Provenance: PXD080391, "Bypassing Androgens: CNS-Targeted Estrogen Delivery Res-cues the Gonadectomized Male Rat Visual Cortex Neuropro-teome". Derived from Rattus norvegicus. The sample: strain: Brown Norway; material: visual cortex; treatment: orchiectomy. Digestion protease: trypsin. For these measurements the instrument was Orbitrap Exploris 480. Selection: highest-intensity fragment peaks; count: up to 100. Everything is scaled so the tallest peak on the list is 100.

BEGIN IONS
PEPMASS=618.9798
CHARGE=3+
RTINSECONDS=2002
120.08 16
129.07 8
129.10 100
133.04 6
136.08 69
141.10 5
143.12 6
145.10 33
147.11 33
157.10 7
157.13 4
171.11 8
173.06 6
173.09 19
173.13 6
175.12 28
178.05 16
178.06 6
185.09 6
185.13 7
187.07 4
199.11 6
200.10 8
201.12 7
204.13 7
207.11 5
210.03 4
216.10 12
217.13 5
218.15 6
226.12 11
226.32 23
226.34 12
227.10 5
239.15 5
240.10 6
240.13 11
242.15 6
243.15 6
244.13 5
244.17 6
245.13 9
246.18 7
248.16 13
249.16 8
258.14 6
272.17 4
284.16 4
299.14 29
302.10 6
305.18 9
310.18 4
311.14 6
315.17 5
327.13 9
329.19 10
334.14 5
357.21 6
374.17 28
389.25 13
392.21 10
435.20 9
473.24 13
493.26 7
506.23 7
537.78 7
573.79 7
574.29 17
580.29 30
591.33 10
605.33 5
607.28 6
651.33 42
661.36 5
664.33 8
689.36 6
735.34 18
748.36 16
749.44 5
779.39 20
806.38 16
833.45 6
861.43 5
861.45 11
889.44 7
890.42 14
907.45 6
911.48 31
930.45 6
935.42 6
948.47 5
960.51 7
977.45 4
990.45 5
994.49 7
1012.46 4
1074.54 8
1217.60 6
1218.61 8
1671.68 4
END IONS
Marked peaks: y1 (147.11), y2 (218.15), y3 (305.18), y4 (392.21), y5 (493.26), y6 (580.29), y7 (651.33), y8 (779.39), y9 (907.45), y10 (994.49), b2 (173.09), b7 (748.36), b8 (861.45), b9 (948.47), y1-H2O (129.10), y2-NH3 (201.12), y9-H2O (889.44), y9-NH3 (890.42), y10-NH3 (977.45), y12-H2O(2+) (573.79), y12-NH3(2+) (574.29), a2 (145.10), a8 (833.45), internal-GLS-H2O (240.13), internal-GLS (258.14), internal-FEG (334.14), immonium F (120.08)
Best hit: TANKFEGLSQQASTSSAK
Certainty: 99%
Calculated mass: 1853.9119 Da; Intensity explained: 40%; Bond coverage: 12 of 17; Neutral mass: 1853.918 Da
Probable co-eluting peptide: DGEEAGAYDGPR, charge 2, m/z 618.76; its peaks: b2 (173.06), y1 (175.12), y2 (272.17), b3 (302.10), y3 (329.19), y5 (607.28), y7 (735.34), y8 (806.38), y9 (935.42)